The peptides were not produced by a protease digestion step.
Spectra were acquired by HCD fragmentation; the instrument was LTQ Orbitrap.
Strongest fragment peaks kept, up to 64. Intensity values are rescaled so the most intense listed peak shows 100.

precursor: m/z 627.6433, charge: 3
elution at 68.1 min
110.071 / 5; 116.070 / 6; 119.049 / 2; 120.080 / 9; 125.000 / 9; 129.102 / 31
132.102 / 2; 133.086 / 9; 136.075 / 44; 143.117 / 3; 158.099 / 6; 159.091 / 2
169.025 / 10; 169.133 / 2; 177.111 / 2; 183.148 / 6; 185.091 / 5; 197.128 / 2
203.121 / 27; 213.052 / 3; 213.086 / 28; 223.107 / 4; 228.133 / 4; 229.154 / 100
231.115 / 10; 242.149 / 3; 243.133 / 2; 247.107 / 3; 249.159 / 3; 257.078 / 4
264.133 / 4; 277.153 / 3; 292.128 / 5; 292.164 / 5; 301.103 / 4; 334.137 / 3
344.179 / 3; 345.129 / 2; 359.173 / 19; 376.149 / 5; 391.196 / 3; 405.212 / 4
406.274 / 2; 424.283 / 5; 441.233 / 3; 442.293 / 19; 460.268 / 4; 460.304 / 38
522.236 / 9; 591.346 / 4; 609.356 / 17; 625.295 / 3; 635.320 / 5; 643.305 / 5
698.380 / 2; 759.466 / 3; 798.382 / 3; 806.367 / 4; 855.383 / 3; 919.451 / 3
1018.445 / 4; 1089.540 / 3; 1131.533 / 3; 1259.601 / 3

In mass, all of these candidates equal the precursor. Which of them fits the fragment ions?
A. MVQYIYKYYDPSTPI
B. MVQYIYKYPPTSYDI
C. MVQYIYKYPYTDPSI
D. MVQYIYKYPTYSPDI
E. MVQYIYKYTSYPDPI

MVQYIYKYTSYPDPI (E). Number of matched b and y ions: 8 for A, 7 for B, 7 for C, 8 for D and 10 for E.

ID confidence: confident
Explained peaks:
132.102 → y1
136.075 → imm Y
185.091 → internal-PD-CO
203.121 → a2
213.086 → internal-PD
228.133 → internal-VQ
229.154 → y2
231.115 → b2
249.159 → internal-YI-CO
264.133 → internal-QY-CO
277.153 → internal-YI
292.128 → internal-QY
292.164 → internal-YK
344.179 → y3
359.173 → b3
376.149 → internal-YPD
391.196 → internal-VQY
405.212 → internal-QYI
441.233 → y4
522.236 → b4
635.320 → b5
798.382 → b6
1089.540 → b8
1259.601 → b10-H2O